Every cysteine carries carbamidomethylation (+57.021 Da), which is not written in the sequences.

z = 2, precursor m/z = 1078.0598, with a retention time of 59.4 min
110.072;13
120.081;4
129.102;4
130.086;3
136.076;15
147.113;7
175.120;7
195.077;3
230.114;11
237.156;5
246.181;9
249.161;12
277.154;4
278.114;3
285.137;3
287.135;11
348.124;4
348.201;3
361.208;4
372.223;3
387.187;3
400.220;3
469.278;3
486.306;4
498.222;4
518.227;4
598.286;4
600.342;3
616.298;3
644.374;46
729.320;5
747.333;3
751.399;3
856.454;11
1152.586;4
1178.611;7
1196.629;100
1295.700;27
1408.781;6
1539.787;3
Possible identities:
#1 TQGLTDMIVPATAPDGTPITR (confidence 99%)
Formula: C92H155N25O32S
Monoisotopic mass: 2154.0991 Da
Error: +2.8 ppm
Share of listed intensity explained: 70%
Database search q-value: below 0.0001
From protein: Leucine-rich repeat domain-containing protein (HMPREF9195_01438, A0AA87NLN1)
Order not fixed by the main ion series: T1-Q2, T5-D6, P10-A13, P14-D15, G16-T17, P18-T20
Peak annotations:
110.072;13 <none>
120.081;4 <none>
129.102;4 <none>
130.086;3 <none>
136.076;15 <none>
147.113;7 <none>
175.120;7 <y1>
195.077;3 <none>
230.114;11 <b2>
237.156;5 <none>
246.181;9 <none>
249.161;12 <none>
277.154;4 <none>
278.114;3 <none>
285.137;3 <none>
287.135;11 <b3>
348.124;4 <internal TDM>
348.201;3 <none>
361.208;4 <none>
372.223;3 <y3-NH3>
387.187;3 <internal GLTD>
400.220;3 <b4>
469.278;3 <y4-NH3>
486.306;4 <y4>
498.222;4 <none>
518.227;4 <none>
598.286;4 <b6-H2O>
600.342;3 <none>
616.298;3 <b6>
644.374;46 <y6>
729.320;5 <b7-H2O>
747.333;3 <b7>
751.399;3 <none>
856.454;11 <y8>
1152.586;4 <none>
1178.611;7 <y12-H2O>
1196.629;100 <y12>
1295.700;27 <y13>
1408.781;6 <y14>
1539.787;3 <none>

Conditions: Sample details: material: cell pellet. Protease for the digest: trypsin. Instrument used: Q Exactive.